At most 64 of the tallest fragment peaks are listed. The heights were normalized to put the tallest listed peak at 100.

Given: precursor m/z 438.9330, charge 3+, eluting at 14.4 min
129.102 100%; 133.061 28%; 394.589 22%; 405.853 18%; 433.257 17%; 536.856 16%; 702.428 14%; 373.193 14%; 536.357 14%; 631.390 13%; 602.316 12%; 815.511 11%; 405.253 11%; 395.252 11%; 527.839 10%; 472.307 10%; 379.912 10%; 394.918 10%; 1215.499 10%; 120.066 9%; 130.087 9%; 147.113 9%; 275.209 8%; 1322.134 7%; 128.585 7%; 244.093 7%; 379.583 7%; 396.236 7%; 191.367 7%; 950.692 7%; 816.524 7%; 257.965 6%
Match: DQKKIAKRVQT, 99%
Modifications: none
Formula: C56H103N19O17
Theoretical neutral mass: 1313.7779 Da
Share of listed intensity explained: 27%
Measured neutral mass: 1313.777 Da
Fragment matches:
129.102 100% unknown; 133.061 28% unknown; 394.589 22% unknown; 405.853 18% unknown; 433.257 17% p-NH3^3+; 536.856 16% y(9)^2+ isotope; 702.428 14% y(6); 373.193 14% unknown; 536.357 14% y(9)^2+; 631.390 13% y(5); 602.316 12% unknown; 815.511 11% y(7); 405.253 11% unknown; 395.252 11% unknown; 527.839 10% y(9)-NH3^2+; 472.307 10% y(8)^2+; 379.912 10% unknown; 394.918 10% unknown; 1215.499 10% unknown; 120.066 9% y(1); 130.087 9% unknown; 147.113 9% unknown; 275.209 8% unknown; 1322.134 7% unknown; 128.585 7% unknown; 244.093 7% b(2); 379.583 7% unknown; 396.236 7% unknown; 191.367 7% unknown; 950.692 7% unknown; 816.524 7% unknown; 257.965 6% unknown

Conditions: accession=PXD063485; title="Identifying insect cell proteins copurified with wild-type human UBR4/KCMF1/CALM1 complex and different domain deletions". Source organism: Trichoplusia ni. Sample details: strain: High Five cells; material: purified recombinant human UBR4/KCMF1/CALM1 complex with copurified insect proteins; extract: HisTrap affinity and size-exclusion purification. Proteolysis was carried out with Asp-N. Spectra were acquired by HCD fragmentation; the instrument was Orbitrap Exploris 480.